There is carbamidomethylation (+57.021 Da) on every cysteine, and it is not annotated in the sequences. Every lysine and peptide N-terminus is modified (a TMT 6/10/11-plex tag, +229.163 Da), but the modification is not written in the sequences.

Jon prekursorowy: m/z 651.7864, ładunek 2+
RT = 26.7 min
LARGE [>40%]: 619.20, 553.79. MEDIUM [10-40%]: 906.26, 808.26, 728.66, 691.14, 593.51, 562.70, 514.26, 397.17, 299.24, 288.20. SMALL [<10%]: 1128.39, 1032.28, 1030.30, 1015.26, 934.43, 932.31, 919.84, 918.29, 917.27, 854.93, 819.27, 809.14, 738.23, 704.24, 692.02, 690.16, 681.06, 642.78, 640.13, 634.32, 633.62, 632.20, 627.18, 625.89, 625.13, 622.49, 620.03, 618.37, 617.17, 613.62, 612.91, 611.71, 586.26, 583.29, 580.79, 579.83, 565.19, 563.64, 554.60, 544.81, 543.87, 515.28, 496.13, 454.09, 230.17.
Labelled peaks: {"514.26": "y(4)", "691.14": "b(5)-H3PO4", "397.17": "b(1)", "288.20": "y(2)", "906.26": "y(8)", "642.78": "parent-H2O 2+", "917.27": "b(7)-H3PO4", "565.19": "b(3)", "1015.26": "b(7)", "1128.39": "b(8)", "515.28": "y(4) M+1", "738.23": "y(6)", "692.02": "b(5)-H3PO4 M+1", "583.29": "y(5)-H3PO4", "918.29": "b(7)-H3PO4 M+1"}
First choice: S(ph)PAGS(ph)PELR
How sure: 0.99
Error: -2.9 ppm; Protein: Chromosome alignment-maintaining phosphoprotein 1 (CHAMP1, Q96JM3); Position in protein: 432-440; Neutral mass: 1301.558 Da; Residues the ladder does not order: P2-A3, G4-S5, P6-E7

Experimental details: Origin (species): Homo sapiens. Sample details: strain: HEK293T; material: cells; extract: phosphopeptide enrichment (Fe-NTA); fraction: 1. The proteins were cleaved with trypsin. The instrument was Orbitrap Fusion Lumos, and the fragmentation method was CID. Fragments were measured at unit resolution, so match them within 0.5 m/z.